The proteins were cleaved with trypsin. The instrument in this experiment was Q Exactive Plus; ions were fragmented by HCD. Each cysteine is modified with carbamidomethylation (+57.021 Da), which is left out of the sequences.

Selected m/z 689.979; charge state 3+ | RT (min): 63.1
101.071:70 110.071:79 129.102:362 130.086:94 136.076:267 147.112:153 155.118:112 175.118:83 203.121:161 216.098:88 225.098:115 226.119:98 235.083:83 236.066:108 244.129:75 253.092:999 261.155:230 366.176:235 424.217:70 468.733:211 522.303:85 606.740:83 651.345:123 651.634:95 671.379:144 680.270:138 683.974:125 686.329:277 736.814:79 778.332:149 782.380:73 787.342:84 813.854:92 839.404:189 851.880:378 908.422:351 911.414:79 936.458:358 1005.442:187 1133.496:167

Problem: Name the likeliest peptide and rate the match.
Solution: DHISEDERDDFLTAYNK
Match probability: 0.99

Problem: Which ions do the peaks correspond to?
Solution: 147.112 [y1] | 261.155 [y2] | 424.217 [y3] | 686.329 [y11²⁺] | 851.880 [y14²⁺] | 908.422 [y15²⁺] | 651.634 [y16³⁺] | 253.092 [b2] | 366.176 [b3] | 606.740 [b10²⁺] | 680.270 [b11²⁺] | 736.814 [b12²⁺] | 787.342 [b13²⁺] | 129.102 [y1-H2O] | 130.086 [y1-NH3] | 244.129 [y2-NH3] | 235.083 [b2-H2O] | 778.332 [b13-H2O²⁺] | 813.854 [b14-H2O²⁺] | 225.098 [a2] | 683.974 [prec-H2O³⁺] | 110.071 [immonium H] | 136.076 [immonium Y]
Apparently also in the isolation window: VMQRPYDDQPGMEIYAR (3+), giving 175.118 [y1] | 522.303 [y4] | 651.345 [y5] | 782.380 [y6] | 839.404 [y7] | 936.458 [y8] | 1005.442 [b8] | 1133.496 [b9]